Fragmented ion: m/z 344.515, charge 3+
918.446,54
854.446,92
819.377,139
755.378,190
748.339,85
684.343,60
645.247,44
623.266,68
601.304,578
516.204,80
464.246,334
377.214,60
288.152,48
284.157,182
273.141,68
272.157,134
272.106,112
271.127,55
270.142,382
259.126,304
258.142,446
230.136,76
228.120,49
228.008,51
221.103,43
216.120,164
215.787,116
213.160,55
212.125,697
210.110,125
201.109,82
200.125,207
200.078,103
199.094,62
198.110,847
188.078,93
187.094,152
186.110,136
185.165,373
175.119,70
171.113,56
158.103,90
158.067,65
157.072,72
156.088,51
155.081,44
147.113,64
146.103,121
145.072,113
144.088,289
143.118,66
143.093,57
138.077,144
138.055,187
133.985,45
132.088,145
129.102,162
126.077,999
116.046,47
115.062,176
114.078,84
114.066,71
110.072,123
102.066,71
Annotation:
y1 175.12
y3 377.21
y4 464.25
y5 601.30
y6 748.34
y7 819.38
y8 918.45
b2 213.16
y6-CH4SO 684.34
y7-CH4SO 755.38
y8-CH4SO 854.45
a2 185.17
immonium H 110.07
Possible sequences: {"IVAM(ox)HSTTR": "secure"}
Formula: C42H74N14O14S
Theoretical neutral mass: 1030.5230 Da
Bonds covered: 7 of 8
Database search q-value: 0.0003
Neutral mass: 1030.523 Da
Order taken from the database: none

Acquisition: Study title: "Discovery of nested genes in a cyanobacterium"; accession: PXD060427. Sample: Synechocystis sp. PCC 6803. Sample conditions: strain: PCC 6803 wild type; material: cells; genotype: wild type carrying rhamnose-inducible FLAG-tagged protein plasmid; medium: CD medium, high-density cultivation; time: 24 h after rhamnose induction; extract: anti-FLAG co-immunoprecipitation eluate. Protease: trypsin. Run on Q Exactive HF. Fragments with a clear isotope pattern were recalculated as singly charged ions.